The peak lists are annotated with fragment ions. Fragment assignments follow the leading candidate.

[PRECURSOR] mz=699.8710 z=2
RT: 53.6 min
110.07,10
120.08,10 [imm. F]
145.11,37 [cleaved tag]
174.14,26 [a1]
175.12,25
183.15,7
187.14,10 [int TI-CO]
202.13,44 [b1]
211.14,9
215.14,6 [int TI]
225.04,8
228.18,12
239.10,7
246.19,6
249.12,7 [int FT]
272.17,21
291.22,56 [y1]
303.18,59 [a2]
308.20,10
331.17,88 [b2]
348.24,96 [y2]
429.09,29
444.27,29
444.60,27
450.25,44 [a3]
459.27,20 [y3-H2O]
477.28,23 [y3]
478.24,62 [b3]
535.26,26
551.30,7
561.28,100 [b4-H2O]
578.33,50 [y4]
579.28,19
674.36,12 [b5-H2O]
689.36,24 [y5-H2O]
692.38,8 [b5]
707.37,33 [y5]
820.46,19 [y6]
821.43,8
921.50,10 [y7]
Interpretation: [iTRAQ4plex]-GEFTIETEGK[iTRAQ4plex] (firm)
Modified residues: an iTRAQ 4-plex tag on the N-terminus and an iTRAQ 4-plex tag on K10
Monoisotopic mass: 1397.7282 Da
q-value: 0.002
Order taken from the database: none

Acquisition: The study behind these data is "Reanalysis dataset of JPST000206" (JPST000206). Species: Homo sapiens. The sample: strain: HCT116; material: cells; extract: IMAC phosphopeptide enrichment; itraq mix: metastatic clone (116, 117) and non-metastatic parent clone (114, 115). The proteins had been digested by trypsin. Mass spectrometer: LTQ Orbitrap Velos.